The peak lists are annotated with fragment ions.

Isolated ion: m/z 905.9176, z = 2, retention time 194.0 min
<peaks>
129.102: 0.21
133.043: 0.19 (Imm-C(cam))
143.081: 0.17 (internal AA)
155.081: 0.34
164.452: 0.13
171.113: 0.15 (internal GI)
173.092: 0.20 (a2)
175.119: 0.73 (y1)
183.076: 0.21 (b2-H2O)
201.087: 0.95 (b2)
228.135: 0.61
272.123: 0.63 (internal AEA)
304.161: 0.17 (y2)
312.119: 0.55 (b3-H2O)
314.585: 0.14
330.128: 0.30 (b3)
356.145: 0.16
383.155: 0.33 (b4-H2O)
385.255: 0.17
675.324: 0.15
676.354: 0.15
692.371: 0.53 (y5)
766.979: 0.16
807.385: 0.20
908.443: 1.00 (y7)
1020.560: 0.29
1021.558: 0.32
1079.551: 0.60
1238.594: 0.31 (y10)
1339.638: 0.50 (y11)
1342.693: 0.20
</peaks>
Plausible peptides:
#1 EAEAATC[Carbamidomethyl]GITDQFIER (99%)
Modifications: carbamidomethylation on C7 | Formula: C75H119N21O29S | Calculated mass: 1809.8203 Da | Precursor mass error: +0.2 ppm | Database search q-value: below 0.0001 | Protein match: non-specific serine/threonine protein kinase (TRIADDRAFT_49722, B3RM30) | Measured neutral mass: 1809.821 Da | Residues the ladder does not order: E1-A2, C7-I9, T10-D11, Q12-I14

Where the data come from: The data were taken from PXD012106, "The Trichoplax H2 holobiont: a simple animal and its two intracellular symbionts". This sample is of Trichoplax sp. H2 origin. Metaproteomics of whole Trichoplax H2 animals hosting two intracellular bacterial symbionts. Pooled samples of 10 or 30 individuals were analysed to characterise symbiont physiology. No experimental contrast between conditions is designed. Sample details: material: whole animals. The digestion used trypsin. Instrument: Q Exactive, HCD.